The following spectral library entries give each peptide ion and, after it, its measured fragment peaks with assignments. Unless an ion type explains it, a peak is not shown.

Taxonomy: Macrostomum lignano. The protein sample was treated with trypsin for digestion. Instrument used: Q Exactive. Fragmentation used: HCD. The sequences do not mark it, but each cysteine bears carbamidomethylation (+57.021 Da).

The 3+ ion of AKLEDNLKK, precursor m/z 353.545
1) 102.056,85 <Imm-E>
2) 129.102,1000 <y1-H2O+>
3) 130.086,142 <y1-NH3+>
4) 147.113,200 <y1+>
5) 183.113,35 <b2-NH3+>
6) 200.140,56 <b2+>
7) 257.197,20 <y2-H2O+>
8) 275.208,74 <y2+>
9) 341.110,31 <int(EDN-H2O)>
10) 359.121,25 <int(EDN)>
11) 364.702,22 <y6-H2O++>
12) 371.229,42 <int(KLE)>
13) 388.292,48 <y3+>
14) 430.247,30 <y7++>
15) 485.309,10 <y4-NH3+>
16) 502.335,26 <y4+>
17) 539.283,20 <b5-H2O+>
18) 617.362,86 <y5+>
19) 728.394,31 <y6-H2O+>
20) 746.406,91 <y6+>
Certainty: confident